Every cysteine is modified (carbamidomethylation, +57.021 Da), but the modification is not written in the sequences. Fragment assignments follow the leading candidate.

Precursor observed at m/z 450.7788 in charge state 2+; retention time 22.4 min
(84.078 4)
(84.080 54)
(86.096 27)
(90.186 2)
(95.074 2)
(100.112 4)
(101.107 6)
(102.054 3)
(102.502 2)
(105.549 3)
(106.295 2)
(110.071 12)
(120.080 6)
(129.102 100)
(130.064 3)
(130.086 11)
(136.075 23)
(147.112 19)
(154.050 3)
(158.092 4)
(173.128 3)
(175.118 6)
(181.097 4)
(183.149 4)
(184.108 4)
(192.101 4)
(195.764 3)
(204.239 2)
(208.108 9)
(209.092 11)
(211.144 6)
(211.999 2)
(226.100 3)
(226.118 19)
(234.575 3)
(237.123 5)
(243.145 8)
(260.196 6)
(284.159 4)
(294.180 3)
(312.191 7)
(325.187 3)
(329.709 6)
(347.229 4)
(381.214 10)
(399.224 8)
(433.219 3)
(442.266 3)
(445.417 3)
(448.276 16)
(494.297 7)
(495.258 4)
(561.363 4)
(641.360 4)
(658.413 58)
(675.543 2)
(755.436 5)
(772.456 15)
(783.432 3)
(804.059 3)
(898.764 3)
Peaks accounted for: 84.08 -> K-NH3 immonium, 86.10 -> L/I immonium, 101.11 -> a1, 129.10 -> y1-H2O, 130.09 -> y1-NH3, 147.11 -> y1, 226.12 -> b2-NH3, 243.15 -> b2, 260.20 -> y2, 294.18 -> int PIT-H2O, 312.19 -> int PIT, 325.19 -> int NPI, 329.71 -> y6++, 347.23 -> y3, 399.22 -> int PITS, 442.27 -> precursor-NH3++, 448.28 -> y4, 561.36 -> y5, 641.36 -> b6, 658.41 -> y6, 755.44 -> y7-NH3, 772.46 -> y7
Proposed peptide: KNPITSIK
Certainty: 0.99
Not ruled out: none
Chemical formula: C40H73N11O12; Precursor mass error: -1.1 ppm; Explained intensity: 68%; Bond coverage: 7 of 7; Measured neutral mass: 899.543 Da; Residues whose order the peaks leave open: none

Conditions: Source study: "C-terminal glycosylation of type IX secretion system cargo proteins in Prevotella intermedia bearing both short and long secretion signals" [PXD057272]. Sampled organism(s): Prevotella intermedia ATCC 25611 = DSM 20706. The sample: strain: ATCC 25611; medium: brain-heart infusion and tryptic soy broth with hemin, vitamin K and cysteine; time: 24 h growth. Proteins were subjected to digestion with trypsin. The spectra were recorded on Orbitrap Fusion Lumos.